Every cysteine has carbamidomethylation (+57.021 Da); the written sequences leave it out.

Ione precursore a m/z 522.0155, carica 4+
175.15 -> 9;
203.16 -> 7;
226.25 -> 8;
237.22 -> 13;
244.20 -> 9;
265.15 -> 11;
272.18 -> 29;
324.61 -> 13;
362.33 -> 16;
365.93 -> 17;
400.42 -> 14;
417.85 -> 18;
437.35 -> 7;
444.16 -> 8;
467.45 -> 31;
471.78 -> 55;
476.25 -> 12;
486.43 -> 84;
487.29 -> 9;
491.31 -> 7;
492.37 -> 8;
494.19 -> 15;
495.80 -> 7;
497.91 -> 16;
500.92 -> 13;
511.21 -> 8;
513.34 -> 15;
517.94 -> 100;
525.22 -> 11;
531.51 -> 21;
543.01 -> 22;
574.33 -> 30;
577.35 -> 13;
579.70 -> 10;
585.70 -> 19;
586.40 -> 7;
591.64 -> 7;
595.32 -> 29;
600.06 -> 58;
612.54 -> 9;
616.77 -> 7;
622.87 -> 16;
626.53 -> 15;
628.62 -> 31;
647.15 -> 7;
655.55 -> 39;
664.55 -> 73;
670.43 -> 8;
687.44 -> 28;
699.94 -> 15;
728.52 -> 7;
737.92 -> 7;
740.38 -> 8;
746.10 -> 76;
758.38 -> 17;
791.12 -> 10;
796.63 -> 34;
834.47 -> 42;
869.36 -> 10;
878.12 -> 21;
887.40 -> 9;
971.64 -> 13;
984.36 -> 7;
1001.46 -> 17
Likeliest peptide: SDKYTYENLHFLSSKPR - almost certain, 99%
PTMs: none; Share of listed intensity explained: 67%; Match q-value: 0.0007; Protein match: Myozenin-2 (MYOZ2, A0A6J0STT9); Precursor neutral mass: 2084.033 Da; Stretches of unproven order: S1-D2, S14-K15
Peak identities:
175.15	y1
203.16	b2
244.20	y4^2
272.18	y2
400.42	y3 or y10^3
417.85	y7^2 or b10^3
444.16	b7^2
476.25	b4-H2O
486.43	y8^2
487.29	y4
492.37	b8-H2O^2
494.19	b4
497.91	y12^3
531.51	y13^3
543.01	y9^2
574.33	y5
577.35	b5-H2O
595.32	b5
600.06	y10^2
626.53	b10^2
628.62	y15^3
655.55	y11-H2O^2
664.55	y11^2
670.43	y6-NH3
687.44	y6
699.94	b11^2
740.38	b6-H2O
746.10	y12^2
758.38	b6
791.12	b13-H2O^2
796.63	y13^2
834.47	y7
869.36	b7-H2O
878.12	y14^2
887.40	b7
971.64	y8
984.36	b8-NH3
1001.46	b8

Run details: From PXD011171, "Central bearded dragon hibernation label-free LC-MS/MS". The sample under study is from Pogona vitticeps. Tissue homogenized in RIPA buffer with protease inhibitors, trypsin digestion, nanoLC C18 60 min gradient, Orbitrap Fusion Lumos positive DDA, HCD with ion-trap MS2, label-free quantification, Mascot search. Peptides were produced with trypsin as the protease. Instrument of acquisition: Orbitrap Fusion Lumos. Fragment tolerance: 0.5 m/z.